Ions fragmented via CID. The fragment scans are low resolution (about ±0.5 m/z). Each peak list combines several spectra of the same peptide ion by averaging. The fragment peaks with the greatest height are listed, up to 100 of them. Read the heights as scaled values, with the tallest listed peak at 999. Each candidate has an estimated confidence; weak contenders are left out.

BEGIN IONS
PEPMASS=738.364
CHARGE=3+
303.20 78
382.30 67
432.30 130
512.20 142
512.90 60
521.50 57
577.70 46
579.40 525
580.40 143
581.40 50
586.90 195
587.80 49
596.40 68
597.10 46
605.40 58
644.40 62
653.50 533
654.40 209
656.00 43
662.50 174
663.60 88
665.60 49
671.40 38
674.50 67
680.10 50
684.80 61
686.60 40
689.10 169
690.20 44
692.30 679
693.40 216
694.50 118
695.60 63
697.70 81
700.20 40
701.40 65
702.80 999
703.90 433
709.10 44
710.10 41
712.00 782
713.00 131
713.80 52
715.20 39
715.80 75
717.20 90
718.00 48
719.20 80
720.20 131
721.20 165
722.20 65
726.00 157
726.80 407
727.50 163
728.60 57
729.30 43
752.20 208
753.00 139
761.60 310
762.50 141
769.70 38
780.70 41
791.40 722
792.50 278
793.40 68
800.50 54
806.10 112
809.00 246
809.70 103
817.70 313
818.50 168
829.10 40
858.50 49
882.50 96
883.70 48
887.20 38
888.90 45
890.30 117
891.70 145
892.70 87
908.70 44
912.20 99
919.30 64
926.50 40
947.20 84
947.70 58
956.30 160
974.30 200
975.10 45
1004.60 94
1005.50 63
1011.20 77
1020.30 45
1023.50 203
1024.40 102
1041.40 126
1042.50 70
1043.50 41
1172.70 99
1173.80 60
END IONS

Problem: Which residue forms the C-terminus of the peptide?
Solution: Residue: arginine (R).

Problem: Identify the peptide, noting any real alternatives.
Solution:
1. EHDFFHLDPANVVLFEQR [near certain]

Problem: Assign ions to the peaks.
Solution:
y2: 303.20
y3: 432.30
y4: 579.40
y5: 692.30
y6: 791.40
y7: 890.30
y8: 1004.60
y10: 1172.70
y10²⁺: 586.90
y16²⁺: 974.30
b7: 926.50
b8: 1041.40
b11²⁺: 662.50
b12²⁺: 712.00
b13²⁺: 761.60
b14²⁺: 817.70
b15²⁺: 891.70
b16²⁺: 956.30
b8-H2O: 1023.50
b11-H2O²⁺: 653.50
b12-H2O²⁺: 702.80
b14-H2O²⁺: 809.00
b15-H2O²⁺: 882.50
y4 M+1: 580.40
y5 M+1: 693.40
y6 M+1: 792.50
y8 M+1: 1005.50
b8-H2O M+1: 1024.40
y10 M+1: 1173.80

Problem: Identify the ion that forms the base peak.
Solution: That peak, m/z 702.80, is b12-H2O²⁺: the first 12 residues (EHDFFHLDPANV), charge 2+ after loss of water.

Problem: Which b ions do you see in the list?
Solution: b7, b8, b11, b12, b13, b14, b15 and b16.

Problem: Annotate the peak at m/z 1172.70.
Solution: The peak at m/z 1172.70 comes from y10, that is, the last 10 residues (PANVVLFEQR), charge 1+.